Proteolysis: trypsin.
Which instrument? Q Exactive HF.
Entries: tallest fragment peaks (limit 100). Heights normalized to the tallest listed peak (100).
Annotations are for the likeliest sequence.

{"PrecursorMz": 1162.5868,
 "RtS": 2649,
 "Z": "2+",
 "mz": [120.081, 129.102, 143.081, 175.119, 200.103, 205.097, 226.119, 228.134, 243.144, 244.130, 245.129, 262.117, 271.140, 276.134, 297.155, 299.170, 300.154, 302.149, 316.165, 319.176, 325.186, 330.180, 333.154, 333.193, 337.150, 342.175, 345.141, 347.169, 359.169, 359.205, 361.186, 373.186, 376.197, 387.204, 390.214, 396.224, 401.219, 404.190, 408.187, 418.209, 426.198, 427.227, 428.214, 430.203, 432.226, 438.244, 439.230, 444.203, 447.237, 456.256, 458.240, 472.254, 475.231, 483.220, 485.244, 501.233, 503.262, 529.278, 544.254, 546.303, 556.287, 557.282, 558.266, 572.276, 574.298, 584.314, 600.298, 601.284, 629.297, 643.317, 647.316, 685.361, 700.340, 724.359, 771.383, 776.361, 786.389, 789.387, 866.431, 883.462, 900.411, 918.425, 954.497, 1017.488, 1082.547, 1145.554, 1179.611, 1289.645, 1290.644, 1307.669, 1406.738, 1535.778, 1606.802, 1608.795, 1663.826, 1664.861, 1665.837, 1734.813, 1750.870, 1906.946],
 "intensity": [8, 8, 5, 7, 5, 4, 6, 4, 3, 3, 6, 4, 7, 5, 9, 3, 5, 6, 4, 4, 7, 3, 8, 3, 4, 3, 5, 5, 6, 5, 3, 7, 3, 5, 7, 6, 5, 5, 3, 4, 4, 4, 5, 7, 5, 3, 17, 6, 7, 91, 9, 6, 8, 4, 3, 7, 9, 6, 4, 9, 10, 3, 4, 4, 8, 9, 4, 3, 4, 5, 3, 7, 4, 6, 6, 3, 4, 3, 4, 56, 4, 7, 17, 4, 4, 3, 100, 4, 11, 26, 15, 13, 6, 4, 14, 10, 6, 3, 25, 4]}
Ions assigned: 175.12 -> y(1) +R, 359.21 -> y(3) +PS, 456.26 -> y(4) +P, 584.31 -> y(5) +Q, 685.36 -> y(6) +T, 883.46 -> y(8) +PT, 954.50 -> y(9) +A, 1082.55 -> y(10) +Q, 1179.61 -> y(11) +P, 1307.67 -> y(12) +Q, 1406.74 -> y(13) +V, 1535.78 -> y(14) +E, 1606.80 -> y(15) +A, 1663.83 -> y(16) +G, 1750.87 -> y(17) +S, 1906.95 -> y(19) +GV, 143.08 -> b(2) +AA, 271.14 -> b(4) +AG, 418.21 -> b(5) +F, 475.23 -> b(6) +G, 574.30 -> b(7) +V, 789.39 -> b(10) +SGA, 918.43 -> b(11) +E, 1145.55 -> b(13) +VQ, 342.18 -> y(3)-17, 438.24 -> y(4)-18, 439.23 -> y(4)-17, 866.43 -> y(8)-17, 1290.64 -> y(12)-17, 556.29 -> b(7)-18, 643.32 -> b(8)-18, 700.34 -> b(9)-18, 771.38 -> b(10)-18, 900.41 -> b(11)-18, 243.14 -> a(4), 390.21 -> a(5), 447.24 -> a(6), 546.30 -> a(7), 200.10 -> internal-QA, 205.10 -> internal-GF, 226.12 -> internal-QP, 228.13 -> internal-VQ, 244.13 -> internal-GVS, 262.12 -> internal-GFG, 276.13 -> internal-AGF, 297.16 -> internal-PQA, 300.15 -> internal-AEV, 325.19 -> internal-VQP, 333.15 -> internal-AGFG, 345.14 -> internal-SGAE, 347.17 -> internal-AAGF, 361.19 -> internal-GFGV, 428.21 -> internal-AEVQ, 120.08 -> imm F
Leading candidate: AAAGFGVSGAEVQPQAPTTQPPSR
Probability correct: 0.99
Modified residues: none | Elemental formula: C100H158N30O34 | Theoretical neutral mass: 2323.1557 Da | Explained intensity: 74% | Bond coverage: 19 of 23 | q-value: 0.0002 | Measured neutral mass: 2323.159 Da | Stretches of unproven order: A3-G4, P17-T18, P22-S23